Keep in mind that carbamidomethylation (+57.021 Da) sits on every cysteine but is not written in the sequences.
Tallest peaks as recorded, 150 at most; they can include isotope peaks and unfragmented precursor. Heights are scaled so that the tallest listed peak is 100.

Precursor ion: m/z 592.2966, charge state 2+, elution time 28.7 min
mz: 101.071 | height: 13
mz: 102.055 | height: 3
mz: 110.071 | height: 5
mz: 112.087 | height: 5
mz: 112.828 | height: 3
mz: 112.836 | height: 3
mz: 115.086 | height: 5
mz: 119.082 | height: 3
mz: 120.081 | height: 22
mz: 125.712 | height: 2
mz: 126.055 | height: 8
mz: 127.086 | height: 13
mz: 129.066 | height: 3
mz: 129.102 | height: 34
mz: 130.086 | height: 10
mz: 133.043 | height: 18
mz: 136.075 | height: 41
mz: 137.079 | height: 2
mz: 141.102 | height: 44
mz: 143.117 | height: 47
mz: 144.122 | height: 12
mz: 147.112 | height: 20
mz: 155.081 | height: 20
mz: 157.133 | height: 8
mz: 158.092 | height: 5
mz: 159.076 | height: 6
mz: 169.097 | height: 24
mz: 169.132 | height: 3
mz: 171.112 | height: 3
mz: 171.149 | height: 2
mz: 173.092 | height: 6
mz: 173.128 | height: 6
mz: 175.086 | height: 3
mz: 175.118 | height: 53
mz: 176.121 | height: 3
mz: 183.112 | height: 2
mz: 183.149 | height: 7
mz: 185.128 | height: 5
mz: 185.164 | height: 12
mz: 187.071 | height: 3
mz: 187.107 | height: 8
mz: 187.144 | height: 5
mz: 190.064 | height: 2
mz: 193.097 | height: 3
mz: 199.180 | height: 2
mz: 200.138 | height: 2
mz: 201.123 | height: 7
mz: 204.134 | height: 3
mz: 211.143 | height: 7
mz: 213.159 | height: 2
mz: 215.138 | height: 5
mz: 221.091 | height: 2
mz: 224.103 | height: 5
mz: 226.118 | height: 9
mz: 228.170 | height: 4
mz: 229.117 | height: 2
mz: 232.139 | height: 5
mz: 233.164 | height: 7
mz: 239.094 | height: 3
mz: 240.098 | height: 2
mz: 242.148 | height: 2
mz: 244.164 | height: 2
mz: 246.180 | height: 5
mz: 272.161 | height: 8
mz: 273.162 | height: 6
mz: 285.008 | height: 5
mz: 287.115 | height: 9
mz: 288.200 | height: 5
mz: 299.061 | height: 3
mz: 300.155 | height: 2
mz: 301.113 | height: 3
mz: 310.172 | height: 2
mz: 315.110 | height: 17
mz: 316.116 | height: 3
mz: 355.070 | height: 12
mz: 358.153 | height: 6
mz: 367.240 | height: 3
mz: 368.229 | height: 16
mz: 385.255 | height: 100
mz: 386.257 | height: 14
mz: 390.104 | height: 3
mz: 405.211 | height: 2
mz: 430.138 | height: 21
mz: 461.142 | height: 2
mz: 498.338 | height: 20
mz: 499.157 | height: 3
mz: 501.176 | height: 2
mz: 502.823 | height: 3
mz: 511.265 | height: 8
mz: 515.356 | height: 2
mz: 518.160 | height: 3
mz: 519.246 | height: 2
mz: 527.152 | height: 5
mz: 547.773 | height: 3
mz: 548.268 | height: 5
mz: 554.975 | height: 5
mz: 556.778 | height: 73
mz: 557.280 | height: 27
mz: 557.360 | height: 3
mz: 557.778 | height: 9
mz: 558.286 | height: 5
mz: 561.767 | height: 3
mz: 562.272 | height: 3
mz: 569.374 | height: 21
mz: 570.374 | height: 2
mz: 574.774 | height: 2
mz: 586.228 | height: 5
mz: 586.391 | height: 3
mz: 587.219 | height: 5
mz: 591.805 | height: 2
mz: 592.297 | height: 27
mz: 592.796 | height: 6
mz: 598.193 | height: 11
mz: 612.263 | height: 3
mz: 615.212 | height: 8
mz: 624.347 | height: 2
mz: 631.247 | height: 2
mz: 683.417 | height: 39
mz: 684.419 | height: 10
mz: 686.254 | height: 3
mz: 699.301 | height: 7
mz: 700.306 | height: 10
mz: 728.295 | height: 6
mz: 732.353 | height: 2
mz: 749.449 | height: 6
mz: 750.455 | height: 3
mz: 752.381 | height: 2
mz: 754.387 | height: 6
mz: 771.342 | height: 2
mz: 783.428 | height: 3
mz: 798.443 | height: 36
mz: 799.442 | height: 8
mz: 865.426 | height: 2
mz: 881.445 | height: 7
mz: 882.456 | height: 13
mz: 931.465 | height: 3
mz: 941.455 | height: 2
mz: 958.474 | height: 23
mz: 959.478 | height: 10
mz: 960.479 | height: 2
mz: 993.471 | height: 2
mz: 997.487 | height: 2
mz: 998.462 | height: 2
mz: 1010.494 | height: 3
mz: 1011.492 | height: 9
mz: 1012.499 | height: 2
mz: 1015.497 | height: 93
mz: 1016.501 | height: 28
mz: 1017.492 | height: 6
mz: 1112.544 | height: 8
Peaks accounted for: 175.12 -> y1; 288.20 -> y2; 385.26 -> y3; 498.34 -> y4; 569.37 -> y5; 683.42 -> y6; 798.44 -> y7; 958.47 -> y8; 1015.50 -> y9; 1112.54 -> y10; 556.78 -> y10++; 169.10 -> b2; 226.12 -> b3; 501.18 -> b5; 615.21 -> b6; 686.25 -> b7; 158.09 -> y1-NH3; 368.23 -> y3-NH3; 941.46 -> y8-NH3; 997.49 -> y9-H2O; 998.46 -> y9-NH3; 547.77 -> y10-H2O++; 548.27 -> y10-NH3++; 598.19 -> b6-NH3; 141.10 -> a2; 587.22 -> a6; 592.30 -> precursor++; 127.09 -> int(PG-CO); 155.08 -> int(PG); 157.13 -> int(AI-CO); 183.15 -> int(IP-CO); 185.13 -> int(AI); 211.14 -> int(IP); 301.11 -> int(DNA); 315.11 -> int(PGC); 390.10 -> int(CDN); 430.14 -> int(PGCD); 461.14 -> int(CDNA); 112.09 -> immonium R-NH3; 133.04 -> immonium C(cam); 176.12 -> y1 M+1; 316.12 -> int(PGC) M+1; 386.26 -> y3 M+1; 557.28 -> y10++ M+1; 557.78 -> y10++ M+2; 570.37 -> y5 M+1; 592.80 -> precursor++ M+1; 684.42 -> y6 M+1; 799.44 -> y7 M+1; 959.48 -> y8 M+1; 960.48 -> y8 M+2; 1016.50 -> y9 M+1
Proposed sequence: APGCDNAIPLR [high]
Chemical formula: C49H82N16O16S | Theoretical neutral mass: 1182.5815 Da | Intensity explained: 60% | Bonds covered: 10 of 10 | Precursor neutral mass: 1182.579 Da

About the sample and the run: The study covers Mycobacterium tuberculosis and Homo sapiens. Recorded for this sample: extract: FASP tryptic digest. The digest was prepared with trypsin. Peptides were fragmented with HCD and the spectra were recorded on Q Exactive.